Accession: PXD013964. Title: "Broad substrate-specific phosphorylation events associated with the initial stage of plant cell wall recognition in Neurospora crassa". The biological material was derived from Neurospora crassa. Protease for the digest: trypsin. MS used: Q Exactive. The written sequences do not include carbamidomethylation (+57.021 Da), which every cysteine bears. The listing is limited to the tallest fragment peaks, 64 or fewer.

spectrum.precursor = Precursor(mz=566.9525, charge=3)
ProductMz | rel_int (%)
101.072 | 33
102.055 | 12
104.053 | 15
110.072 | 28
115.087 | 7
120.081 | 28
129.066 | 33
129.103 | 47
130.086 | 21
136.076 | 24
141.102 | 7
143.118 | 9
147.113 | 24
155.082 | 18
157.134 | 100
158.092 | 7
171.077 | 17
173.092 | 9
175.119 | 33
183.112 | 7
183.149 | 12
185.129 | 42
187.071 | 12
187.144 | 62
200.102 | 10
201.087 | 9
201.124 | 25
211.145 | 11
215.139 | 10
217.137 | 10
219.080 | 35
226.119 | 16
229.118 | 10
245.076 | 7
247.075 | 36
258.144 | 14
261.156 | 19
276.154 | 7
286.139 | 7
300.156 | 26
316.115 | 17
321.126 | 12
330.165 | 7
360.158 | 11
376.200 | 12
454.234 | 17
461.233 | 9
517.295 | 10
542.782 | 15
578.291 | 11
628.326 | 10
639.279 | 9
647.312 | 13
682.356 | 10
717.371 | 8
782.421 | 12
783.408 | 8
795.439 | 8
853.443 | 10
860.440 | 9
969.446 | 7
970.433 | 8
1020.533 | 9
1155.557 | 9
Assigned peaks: y1+ +K 147.113, y2+ +E 276.154, y4+ +LQ 517.295, y6+ +HQ 782.421, y7+ +A 853.443, y10+ +SSQ 1155.557, y10++ 578.291, b2+ +AL 185.129, b3+ +D 300.156, y1-H2O+ 129.103, y1-NH3+ 130.086, y2-H2O+ 258.144, y5-NH3+ 628.326, a2+ 157.134, internal LDM 360.158, Imm-Q 101.072, Imm-E 102.055, Imm-M 104.053, Imm-H 110.072
Top hit: ALDMLSSQAHQLQEK, probability 0.99
Molecular formula: C71H119N21O25S | Calculated monoisotopic mass: 1697.8407 Da | Bonds covered: 8 of 14 | Measured neutral mass: 1697.836 Da